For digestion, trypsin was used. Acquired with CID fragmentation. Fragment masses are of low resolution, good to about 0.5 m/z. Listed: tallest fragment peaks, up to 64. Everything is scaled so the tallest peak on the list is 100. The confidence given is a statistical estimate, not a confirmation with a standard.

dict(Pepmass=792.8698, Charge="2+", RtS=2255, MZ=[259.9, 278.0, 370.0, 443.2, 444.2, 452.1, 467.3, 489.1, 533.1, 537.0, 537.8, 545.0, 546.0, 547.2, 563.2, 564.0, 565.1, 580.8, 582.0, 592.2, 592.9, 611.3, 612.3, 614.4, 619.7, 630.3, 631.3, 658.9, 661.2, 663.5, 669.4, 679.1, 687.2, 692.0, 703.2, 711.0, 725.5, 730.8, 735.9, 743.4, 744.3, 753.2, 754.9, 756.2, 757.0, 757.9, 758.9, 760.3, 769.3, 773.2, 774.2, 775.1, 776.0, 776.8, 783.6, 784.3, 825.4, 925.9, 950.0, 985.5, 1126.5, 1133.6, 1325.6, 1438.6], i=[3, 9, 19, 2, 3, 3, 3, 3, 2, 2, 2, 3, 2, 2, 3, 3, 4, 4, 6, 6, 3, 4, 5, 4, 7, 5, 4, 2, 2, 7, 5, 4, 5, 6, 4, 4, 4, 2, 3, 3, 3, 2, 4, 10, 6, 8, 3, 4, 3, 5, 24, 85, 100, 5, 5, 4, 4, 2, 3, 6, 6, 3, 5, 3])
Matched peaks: 985.5: y8; 1126.5: b9; 1325.6: b11; 825.4: y7; 760.3: b6; 614.4: y10(2+); 1438.6: b12
Rank 1: DIEELC[Carbamidomethyl]HNDQAIK
Certainty: probable
Other contenders: nothing close
Precursor mass error: +0.0 ppm
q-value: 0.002
Observed mass: 1583.725 Da
Order taken from the database: D1-E3, E4-L5, H7-D9, Q10-A11